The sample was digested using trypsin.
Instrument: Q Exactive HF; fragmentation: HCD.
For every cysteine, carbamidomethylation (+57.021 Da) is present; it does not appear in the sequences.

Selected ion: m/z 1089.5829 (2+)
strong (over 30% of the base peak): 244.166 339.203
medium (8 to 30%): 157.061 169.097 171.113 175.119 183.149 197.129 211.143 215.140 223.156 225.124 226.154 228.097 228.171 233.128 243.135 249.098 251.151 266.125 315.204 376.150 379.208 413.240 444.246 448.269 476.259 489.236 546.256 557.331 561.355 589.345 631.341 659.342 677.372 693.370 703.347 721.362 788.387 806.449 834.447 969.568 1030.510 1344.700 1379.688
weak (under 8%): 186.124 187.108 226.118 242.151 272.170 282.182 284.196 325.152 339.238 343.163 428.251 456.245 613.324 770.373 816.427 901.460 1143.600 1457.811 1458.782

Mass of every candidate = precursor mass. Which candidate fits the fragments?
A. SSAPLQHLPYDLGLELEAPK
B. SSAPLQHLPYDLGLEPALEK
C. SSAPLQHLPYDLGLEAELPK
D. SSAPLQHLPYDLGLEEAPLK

The answer is A.

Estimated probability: 99%
Fragment ions:
mz,ion
157.061,b2-H2O
226.154,y2-H2O
228.097,b3-H2O
244.166,y2
282.182,int(APL)
284.196,int(LGL)
315.204,y3
325.152,b4-H2O
339.203,int(PLQ)
343.163,b4
376.150,int(PYD)
379.208,int(LQH)
413.240,int(LGLE)
428.251,a5
444.246,y4
456.245,b5
476.259,int(PLQH)
489.236,int(LPYD)
546.256,int(PYDLG)
557.331,y5
589.345,int(PLQHL)
659.342,int(PYDLGL)
693.370,a7
703.347,b7-H2O
721.362,b7
806.449,a8
816.427,b8-H2O
834.447,b8
969.568,y9
1344.700,y12
1379.688,b13
1457.811,y13